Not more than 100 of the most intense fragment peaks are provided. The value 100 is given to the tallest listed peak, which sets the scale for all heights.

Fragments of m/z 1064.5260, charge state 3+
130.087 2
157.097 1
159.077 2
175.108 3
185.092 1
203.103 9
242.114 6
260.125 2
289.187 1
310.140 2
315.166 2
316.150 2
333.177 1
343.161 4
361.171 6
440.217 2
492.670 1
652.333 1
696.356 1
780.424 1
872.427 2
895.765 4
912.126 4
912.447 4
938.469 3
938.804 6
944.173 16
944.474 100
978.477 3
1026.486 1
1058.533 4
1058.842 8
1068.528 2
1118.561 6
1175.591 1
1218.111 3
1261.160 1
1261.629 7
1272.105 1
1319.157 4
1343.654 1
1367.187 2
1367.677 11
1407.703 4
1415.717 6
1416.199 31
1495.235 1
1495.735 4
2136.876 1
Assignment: TTGTPPDSSLVTYELHSRPEQDKFSQ[Deamidated]AAK, probability 0.90
Monoisotopic mass: 3190.5419 Da
Error: +4.5 ppm
Backbone bonds with an ion: 11 of 28
Source protein: Dynactin subunit 2 (DCTN2, Q13561)
Neutral mass: 3190.556 Da
Order not fixed by the main ion series: S9-V11, T12-D22, F24-Q26, A27-K29
Peak identities:
130.09	y1-NH3
175.11	a2
185.09	b2-H2O
203.10	b2
242.11	b3-H2O
260.13	b3
289.19	y3
310.14	int PPD
333.18	a4
343.16	b4-H2O
361.17	b4
440.22	b5-H2O
652.33	y6
780.42	y7
1058.53	prec-H2O+++
1058.84	prec-NH3+++
1068.53	y18++
1218.11	y21++
1261.63	y22++
1319.16	y23++
1367.68	y24++
1407.70	y25-NH3++
1416.20	y25++
1495.24	y27++
1495.74	y27++ isotope

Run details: The sample was taken from Homo sapiens. Digestion enzyme: trypsin. The technique used to fragment the peptides was HCD.